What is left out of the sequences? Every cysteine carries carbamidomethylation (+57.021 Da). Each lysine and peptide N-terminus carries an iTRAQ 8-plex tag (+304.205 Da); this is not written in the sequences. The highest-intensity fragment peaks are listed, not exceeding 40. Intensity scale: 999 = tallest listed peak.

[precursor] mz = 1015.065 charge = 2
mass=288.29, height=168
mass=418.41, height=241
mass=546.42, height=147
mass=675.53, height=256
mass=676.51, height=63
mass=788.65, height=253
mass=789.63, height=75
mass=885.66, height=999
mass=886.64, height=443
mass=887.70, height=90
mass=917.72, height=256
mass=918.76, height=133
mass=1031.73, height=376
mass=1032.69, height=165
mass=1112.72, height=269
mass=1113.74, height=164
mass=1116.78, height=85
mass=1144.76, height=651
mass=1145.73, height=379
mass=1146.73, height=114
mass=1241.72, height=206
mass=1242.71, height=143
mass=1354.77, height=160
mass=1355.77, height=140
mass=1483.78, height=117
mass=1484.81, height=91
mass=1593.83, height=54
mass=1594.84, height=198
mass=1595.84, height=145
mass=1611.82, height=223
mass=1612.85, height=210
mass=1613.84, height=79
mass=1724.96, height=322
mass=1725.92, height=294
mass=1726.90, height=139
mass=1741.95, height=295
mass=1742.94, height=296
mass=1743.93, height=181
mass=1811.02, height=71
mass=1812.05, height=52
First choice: IQELENLPGSLAGDLR [confident, 99%]
Elemental formula: C81[13C]7H149N24[15N]O29 | Calculated mass: 2028.1158 Da | Explained intensity: 89% | Bonds covered: 7 of 15 | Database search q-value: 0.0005 | Observed mass: 2028.115 Da | Residues whose order the peaks leave open: L4-E5, P8-D14, L15-R16
Assigned peaks:
mass=288.29, height=168 <y(2)>
mass=418.41, height=241 <b(1)>
mass=546.42, height=147 <b(2)>
mass=675.53, height=256 <b(3)>
mass=676.51, height=63 <b(3) isotope>
mass=788.65, height=253 <b(4) or y(8)>
mass=789.63, height=75 <?>
mass=885.66, height=999 <y(9)>
mass=886.64, height=443 <y(9) isotope>
mass=887.70, height=90 <?>
mass=917.72, height=256 <b(5)>
mass=918.76, height=133 <b(5) isotope>
mass=1031.73, height=376 <b(6)>
mass=1032.69, height=165 <b(6) isotope>
mass=1112.72, height=269 <y(11)>
mass=1113.74, height=164 <y(11) isotope>
mass=1116.78, height=85 <a(7)>
mass=1144.76, height=651 <b(7)>
mass=1145.73, height=379 <b(7) isotope>
mass=1146.73, height=114 <?>
mass=1241.72, height=206 <y(12) or b(8)>
mass=1242.71, height=143 <?>
mass=1354.77, height=160 <y(13)>
mass=1355.77, height=140 <y(13) isotope>
mass=1483.78, height=117 <y(14)>
mass=1484.81, height=91 <y(14) isotope>
mass=1593.83, height=54 <y(15)-H2O>
mass=1594.84, height=198 <y(15)-NH3>
mass=1595.84, height=145 <y(15)-NH3 isotope>
mass=1611.82, height=223 <y(15)>
mass=1612.85, height=210 <y(15) isotope>
mass=1613.84, height=79 <?>
mass=1724.96, height=322 <b(14)-NH3>
mass=1725.92, height=294 <b(14)-NH3 isotope>
mass=1726.90, height=139 <?>
mass=1741.95, height=295 <b(14)>
mass=1742.94, height=296 <b(14) isotope>
mass=1743.93, height=181 <?>
mass=1811.02, height=71 <?>
mass=1812.05, height=52 <?>

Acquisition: The sample derives from Rattus rattus. Recorded for this sample: material: INS-1E insulinoma cells; strain: INS-1E. The protease used was trypsin. Tandem mass spectra were obtained on LTQ Orbitrap Velos by means of CID fragmentation. Expect fragment mass errors of up to 0.5 m/z.